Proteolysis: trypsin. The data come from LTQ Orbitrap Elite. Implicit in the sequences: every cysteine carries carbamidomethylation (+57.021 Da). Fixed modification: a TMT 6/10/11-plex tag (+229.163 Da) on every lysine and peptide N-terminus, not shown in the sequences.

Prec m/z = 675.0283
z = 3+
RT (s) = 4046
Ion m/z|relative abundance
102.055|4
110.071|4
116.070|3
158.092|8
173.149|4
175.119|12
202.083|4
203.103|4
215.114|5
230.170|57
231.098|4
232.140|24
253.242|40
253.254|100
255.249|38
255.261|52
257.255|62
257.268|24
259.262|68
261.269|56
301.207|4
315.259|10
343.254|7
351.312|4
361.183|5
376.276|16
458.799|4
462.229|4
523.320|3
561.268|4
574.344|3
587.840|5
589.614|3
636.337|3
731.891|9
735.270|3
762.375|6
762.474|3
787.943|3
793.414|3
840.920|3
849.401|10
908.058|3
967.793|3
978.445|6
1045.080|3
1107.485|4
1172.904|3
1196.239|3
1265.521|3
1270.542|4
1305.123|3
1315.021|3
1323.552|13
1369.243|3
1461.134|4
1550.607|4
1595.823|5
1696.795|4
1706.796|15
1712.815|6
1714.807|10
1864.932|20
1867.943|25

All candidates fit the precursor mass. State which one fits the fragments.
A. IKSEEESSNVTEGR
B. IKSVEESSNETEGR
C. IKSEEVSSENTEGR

Candidate A, IKSEEESSNVTEGR.

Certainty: 0.99
Assignments: 102.06 is imm E | 158.09 is y1-NH3 | 175.12 is y1 | 215.11 is y2-NH3 | 230.17 is cleaved tag | 232.14 is y2 | 315.26 is a1 | 343.25 is b1 | 361.18 is y3 | 458.80 is b4++ | 462.23 is y4 | 523.32 is b5++ | 587.84 is b6++ | 731.89 is b9++ | 762.38 is y7 | 840.92 is y13++ | 849.40 is y8 | 978.45 is y9 | 1107.49 is y10 | 1323.55 is y12